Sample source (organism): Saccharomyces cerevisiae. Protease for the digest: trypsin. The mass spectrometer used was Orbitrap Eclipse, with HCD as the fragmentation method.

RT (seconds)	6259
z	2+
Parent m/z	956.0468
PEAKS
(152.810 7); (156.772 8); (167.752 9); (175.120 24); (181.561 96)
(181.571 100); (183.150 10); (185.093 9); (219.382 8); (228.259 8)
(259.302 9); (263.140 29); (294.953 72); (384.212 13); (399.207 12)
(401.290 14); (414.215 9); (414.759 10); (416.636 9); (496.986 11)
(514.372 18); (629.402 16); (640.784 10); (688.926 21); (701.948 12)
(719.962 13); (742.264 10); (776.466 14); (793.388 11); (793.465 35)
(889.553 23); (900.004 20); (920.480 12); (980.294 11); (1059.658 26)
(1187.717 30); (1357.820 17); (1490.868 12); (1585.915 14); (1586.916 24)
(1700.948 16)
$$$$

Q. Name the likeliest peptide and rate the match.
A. IPDPMK[Acetyl]QK[Acetyl]LFDILIR - high, 90%

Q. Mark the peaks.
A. 793.47 = y12^2, 1187.72 = y9, 1059.66 = y8, 1586.92 = y12 13C, 175.12 = y1, 889.55 = y7, 514.37 = y4, 1357.82 = y10, 1700.95 = y13, 629.40 = y5, 401.29 = y3, 776.47 = y6, 1585.92 = y12, 399.21 = int PMK[Acetyl], 183.15 = a2